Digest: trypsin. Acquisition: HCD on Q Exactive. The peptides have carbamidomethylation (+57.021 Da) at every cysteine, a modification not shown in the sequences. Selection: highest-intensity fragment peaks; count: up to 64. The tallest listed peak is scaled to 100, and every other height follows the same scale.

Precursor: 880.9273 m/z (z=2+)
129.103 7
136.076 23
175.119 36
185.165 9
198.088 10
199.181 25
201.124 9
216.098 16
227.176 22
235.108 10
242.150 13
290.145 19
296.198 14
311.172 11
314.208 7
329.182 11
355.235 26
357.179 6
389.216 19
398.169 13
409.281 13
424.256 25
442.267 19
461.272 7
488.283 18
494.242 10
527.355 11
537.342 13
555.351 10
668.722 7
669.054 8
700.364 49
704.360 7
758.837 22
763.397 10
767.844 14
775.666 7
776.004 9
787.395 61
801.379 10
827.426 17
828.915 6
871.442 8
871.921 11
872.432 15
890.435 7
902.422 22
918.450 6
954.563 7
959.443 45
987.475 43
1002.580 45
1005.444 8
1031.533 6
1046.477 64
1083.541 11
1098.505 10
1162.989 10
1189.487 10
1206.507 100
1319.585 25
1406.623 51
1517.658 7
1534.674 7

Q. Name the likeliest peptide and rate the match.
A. LLQSLCSGN[+0.9840]SPDVVDR 99%

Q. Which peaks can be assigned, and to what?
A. y(1) (175.12) | int. QS-H2O (198.09) | a(2) (199.18) | int. SL (201.12) | int. QS (216.10) | b(2) (227.18) | int. LQ (242.15) | y(2) (290.15) | int. LQS-H2O (311.17) | int. LQS (329.18) | b(3) (355.24) | y(3) (389.22) | b(4)-H2O (424.26) | b(4) (442.27) | y(4) (488.28) | a(5) (527.36) | b(5)-H2O (537.34) | b(5) (555.35) | y(6) (700.36) | y(14)-H2O(2+) (758.84) | y(14)(2+) (767.84) | y(7) (787.40) | precursor-H2O(2+) (871.92) | y(8) (902.42) | y(9) (959.44) | y(10) (1046.48) | y(11)-NH3 (1189.49) | y(11) (1206.51) | y(12) (1319.59) | y(13) (1406.62) | y(14)-NH3 (1517.66) | y(14) (1534.67)

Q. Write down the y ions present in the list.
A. y1, y2, y3, y4, y6, y7, y8, y9, y10, y11, y12, y13 and y14.

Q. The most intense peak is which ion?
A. m/z 1206.507 = y(11); the last 11 residues (CSGNSPDVVDR), charge 1+.

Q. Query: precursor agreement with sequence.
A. We calculate m/z 880.9278, so the error is -0.6 ppm.